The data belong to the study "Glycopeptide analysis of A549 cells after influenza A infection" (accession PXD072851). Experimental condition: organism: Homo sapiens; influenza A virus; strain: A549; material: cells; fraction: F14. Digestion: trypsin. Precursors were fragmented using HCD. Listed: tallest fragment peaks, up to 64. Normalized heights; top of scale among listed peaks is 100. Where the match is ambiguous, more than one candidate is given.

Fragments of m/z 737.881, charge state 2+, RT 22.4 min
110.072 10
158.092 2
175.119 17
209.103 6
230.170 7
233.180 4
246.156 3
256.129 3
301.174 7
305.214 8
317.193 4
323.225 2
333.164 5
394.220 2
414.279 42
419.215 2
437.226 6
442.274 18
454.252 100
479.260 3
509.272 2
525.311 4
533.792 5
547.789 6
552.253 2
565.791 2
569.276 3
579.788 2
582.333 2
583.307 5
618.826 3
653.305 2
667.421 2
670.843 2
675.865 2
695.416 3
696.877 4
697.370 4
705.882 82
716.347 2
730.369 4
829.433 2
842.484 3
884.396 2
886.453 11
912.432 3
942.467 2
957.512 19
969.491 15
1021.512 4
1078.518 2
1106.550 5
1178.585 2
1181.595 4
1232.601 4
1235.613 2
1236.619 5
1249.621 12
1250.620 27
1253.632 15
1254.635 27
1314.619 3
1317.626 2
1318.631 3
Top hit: (+304.21)-HM(+15.99)GLFDHAAR - 99%
Calculated monoisotopic mass: 1473.7472 Da | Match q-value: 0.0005 | Species: Homo sapiens | Observed mass: 1473.747 Da | Residues whose order the peaks leave open: none
Fragment matches: {"H immonium": 110.072, "y(1)-NH3": 158.092, "y(1)": 175.119, "int. HA": 209.103, "y(2)": 246.156, "whole tag": 305.214, "y(3)": 317.193, "a(1)": 414.279, "y(4)-NH3": 437.226, "b(1)": 442.274, "y(4)": 454.252, "b(2)-CH4SO": 525.311, "y(5)-NH3": 552.253, "y(5)": 569.276, "b(7)²⁺": 579.788, "b(3)-CH4SO": 582.333, "b(4)-CH4SO": 695.416, "prec-CH4SO²⁺": 705.882, "y(6)": 716.347, "y(7)": 829.433, "b(5)-CH4SO": 842.484, "y(8)": 886.453, "b(6)-CH4SO": 957.512, "y(9)-CH4SO": 969.491, "b(6)": 1021.512}